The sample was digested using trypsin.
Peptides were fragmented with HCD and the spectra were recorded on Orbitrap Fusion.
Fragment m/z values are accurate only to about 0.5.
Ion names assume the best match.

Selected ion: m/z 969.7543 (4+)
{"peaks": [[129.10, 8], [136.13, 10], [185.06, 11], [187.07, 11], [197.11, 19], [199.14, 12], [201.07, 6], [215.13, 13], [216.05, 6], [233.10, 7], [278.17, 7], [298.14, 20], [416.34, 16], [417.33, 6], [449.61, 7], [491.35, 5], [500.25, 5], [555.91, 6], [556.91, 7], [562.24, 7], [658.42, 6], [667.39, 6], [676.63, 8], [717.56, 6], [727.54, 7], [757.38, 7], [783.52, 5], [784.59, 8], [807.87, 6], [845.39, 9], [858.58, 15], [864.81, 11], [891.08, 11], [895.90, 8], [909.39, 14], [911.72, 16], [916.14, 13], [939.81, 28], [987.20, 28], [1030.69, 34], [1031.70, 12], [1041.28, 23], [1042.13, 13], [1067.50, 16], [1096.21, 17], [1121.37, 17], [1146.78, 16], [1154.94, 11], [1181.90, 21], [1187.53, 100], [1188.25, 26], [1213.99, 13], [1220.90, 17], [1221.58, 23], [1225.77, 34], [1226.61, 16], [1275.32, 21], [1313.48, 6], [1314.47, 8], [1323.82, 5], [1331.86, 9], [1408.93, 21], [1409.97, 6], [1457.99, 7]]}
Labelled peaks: 129.10 is y1-H2O; 136.13 is imm. Y; 187.07 is a2; 197.11 is b2-H2O; 215.13 is b2; 298.14 is b3-H2O; 416.34 is y3; 417.33 is y3 M+1; 658.42 is y18^3+; 757.38 is b14^2+; 807.87 is y14^2+; 858.58 is y15^2+; 909.39 is b17^2+ or y16^2+; 987.20 is y18^2+; 1030.69 is y19^2+ or b20^2+; 1067.50 is y30^3+; 1096.21 is y20^2+; 1146.78 is y21^2+; 1187.53 is y33^3+; 1221.58 is y34^3+; 1225.77 is y23^2+; 1275.32 is y24^2+; 1331.86 is y25^2+; 1457.99 is y27^2+
Plausible peptides:
1. LTTPTYGDLN(+0.98)HLVSATMSGVTTSLRFPGQLNADLRK (0.85)
Monoisotopic mass: 3874.9887 Da
Precursor mass error: -0.2 ppm
Matched intensity: 51%
Protein's organism: Mus musculus
Neutral mass: 3874.988 Da
Order not fixed by the main ion series: L1-T2, P4-Y6, G7-L9, N10-H11, M17-S18, G19-T21, S23-D33, L34-K36